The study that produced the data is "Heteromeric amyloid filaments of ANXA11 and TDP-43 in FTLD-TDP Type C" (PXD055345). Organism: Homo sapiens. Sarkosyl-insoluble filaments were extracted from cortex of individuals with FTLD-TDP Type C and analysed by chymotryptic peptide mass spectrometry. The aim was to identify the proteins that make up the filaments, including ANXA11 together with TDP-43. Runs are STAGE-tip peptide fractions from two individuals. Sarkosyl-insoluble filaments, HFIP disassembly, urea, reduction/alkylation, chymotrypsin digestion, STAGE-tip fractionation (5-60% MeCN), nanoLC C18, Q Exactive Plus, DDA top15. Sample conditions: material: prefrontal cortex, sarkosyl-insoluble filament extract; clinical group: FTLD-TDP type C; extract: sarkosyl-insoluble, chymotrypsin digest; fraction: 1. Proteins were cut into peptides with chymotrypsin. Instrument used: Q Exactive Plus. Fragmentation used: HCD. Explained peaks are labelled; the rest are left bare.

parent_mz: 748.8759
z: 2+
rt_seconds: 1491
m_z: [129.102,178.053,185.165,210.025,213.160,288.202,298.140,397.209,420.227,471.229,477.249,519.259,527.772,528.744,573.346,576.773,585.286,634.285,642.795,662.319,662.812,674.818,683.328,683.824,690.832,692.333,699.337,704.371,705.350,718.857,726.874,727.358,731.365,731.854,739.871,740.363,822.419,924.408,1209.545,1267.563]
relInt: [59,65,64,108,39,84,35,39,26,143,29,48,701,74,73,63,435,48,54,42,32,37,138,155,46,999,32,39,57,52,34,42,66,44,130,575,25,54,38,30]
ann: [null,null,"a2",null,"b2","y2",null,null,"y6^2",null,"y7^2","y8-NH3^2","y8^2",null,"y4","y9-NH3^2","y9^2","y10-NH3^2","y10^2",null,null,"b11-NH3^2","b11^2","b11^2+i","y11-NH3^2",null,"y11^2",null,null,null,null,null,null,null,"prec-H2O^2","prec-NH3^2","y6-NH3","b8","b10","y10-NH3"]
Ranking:
  VLDDTNHERERL - confident, 99%
PTMs: none | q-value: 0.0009 | Protein's organism: Homo sapiens